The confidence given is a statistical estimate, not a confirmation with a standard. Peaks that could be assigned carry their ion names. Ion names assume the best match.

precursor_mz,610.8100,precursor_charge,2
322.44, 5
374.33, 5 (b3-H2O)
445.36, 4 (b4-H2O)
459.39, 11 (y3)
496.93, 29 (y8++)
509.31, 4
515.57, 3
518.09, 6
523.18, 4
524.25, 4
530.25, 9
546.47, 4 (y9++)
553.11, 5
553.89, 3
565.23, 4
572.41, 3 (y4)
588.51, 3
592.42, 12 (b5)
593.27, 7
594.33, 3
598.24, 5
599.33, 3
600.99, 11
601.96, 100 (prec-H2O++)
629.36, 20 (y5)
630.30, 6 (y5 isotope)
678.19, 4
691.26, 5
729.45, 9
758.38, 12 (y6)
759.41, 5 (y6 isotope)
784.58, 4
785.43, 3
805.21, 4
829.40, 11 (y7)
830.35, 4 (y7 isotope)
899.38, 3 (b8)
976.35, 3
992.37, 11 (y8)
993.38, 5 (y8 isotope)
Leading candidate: EVYAEGLHFR
Estimated confidence: fairly confident, 90%
Next best: n/a
Modifications: none | Mass error: +5.6 ppm | Cleavages seen: 8 of 9 | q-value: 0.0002 | Protein: Prohibitin (BEMITA_LOCUS10807, A0A9P0CEE9) | Taxon: Bemisia tabaci | Order taken from the database: F9-R10

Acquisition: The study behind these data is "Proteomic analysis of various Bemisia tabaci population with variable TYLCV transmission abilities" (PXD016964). The sample comes from Bemisia tabaci. Sample details: material: whole adult insects; medium: cotton seedlings. The proteins were cleaved with trypsin. Instrument | LTQ Orbitrap Velos. Fragments were measured at unit resolution, so match them within 0.5 m/z.